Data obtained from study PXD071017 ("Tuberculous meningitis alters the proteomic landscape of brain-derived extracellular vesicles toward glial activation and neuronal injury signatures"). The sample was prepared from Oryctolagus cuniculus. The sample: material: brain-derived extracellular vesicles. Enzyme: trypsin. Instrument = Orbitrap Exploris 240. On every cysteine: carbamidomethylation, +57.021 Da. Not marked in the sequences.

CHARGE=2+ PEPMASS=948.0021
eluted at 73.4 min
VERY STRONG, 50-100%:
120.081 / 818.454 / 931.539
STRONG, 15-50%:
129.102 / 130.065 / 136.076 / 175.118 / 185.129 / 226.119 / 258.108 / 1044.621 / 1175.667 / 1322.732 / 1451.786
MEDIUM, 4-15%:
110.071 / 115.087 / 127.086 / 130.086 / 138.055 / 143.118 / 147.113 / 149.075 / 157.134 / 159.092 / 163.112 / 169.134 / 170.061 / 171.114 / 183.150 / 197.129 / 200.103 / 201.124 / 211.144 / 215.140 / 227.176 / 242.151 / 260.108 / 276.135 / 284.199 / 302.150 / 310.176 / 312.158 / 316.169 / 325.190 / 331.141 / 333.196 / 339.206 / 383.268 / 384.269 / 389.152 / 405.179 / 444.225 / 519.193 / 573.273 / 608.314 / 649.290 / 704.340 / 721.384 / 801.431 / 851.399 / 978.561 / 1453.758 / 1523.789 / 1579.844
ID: LAMQEFMILPIGAASFR (prob. 0.99)
Mass error: +2.7 ppm
Backbone bonds with an ion: 10 of 16
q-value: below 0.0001
From protein: Enolase (ENO1, A0A5F9CNK2)
Location: 261-277
Taxon: Oryctolagus cuniculus
Order not fixed by the main ion series: L1-A2, P10-I11, G12-F16
Matched peaks: 175.118 = y1, 608.314 = y6, 818.454 = y8, 931.539 = y9, 1044.621 = y10, 1175.667 = y11, 1322.732 = y12, 1451.786 = y13, 1579.844 = y14, 185.129 = b2, 316.169 = b3, 444.225 = b4, 573.273 = b5, 801.431 = y8-NH3, 157.134 = a2, 143.118 = internal IG-CO, 171.114 = internal IG, 183.150 = internal LP-CO, 200.103 = internal GAA, 211.144 = internal LP, 227.176 = internal IL, 242.151 = internal IGA, 258.108 = internal QE, 260.108 = internal MQ, 339.206 = internal PIGA, 389.152 = internal MQE, 405.179 = internal QEF, 120.081 = imm F